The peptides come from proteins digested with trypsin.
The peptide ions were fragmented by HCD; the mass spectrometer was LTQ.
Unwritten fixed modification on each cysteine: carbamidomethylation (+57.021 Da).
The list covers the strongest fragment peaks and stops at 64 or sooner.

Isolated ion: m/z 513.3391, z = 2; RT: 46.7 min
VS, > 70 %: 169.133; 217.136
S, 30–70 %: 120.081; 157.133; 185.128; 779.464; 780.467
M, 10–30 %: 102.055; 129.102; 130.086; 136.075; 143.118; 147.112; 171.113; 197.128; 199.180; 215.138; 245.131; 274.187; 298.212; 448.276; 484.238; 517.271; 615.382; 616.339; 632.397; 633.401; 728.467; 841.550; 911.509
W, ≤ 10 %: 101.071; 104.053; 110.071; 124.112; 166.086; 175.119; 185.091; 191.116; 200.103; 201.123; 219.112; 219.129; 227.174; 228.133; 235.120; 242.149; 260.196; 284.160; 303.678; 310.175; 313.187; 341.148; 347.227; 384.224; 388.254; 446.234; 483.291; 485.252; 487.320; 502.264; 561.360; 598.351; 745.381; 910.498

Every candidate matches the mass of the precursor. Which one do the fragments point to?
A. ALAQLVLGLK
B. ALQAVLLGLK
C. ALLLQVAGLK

Best fit: C

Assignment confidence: almost certain
Matched peaks:
  147.11 y1
  260.20 y2
  388.25 y4
  487.32 y5
  615.38 y6
  728.47 y7
  841.55 y8
  185.13 b2
  298.21 b3
  129.10 y1-H2O
  130.09 y1-NH3
  598.35 y6-NH3
  157.13 a2
  228.13 int. VAG
  242.15 int. AGL
  101.07 imm. Q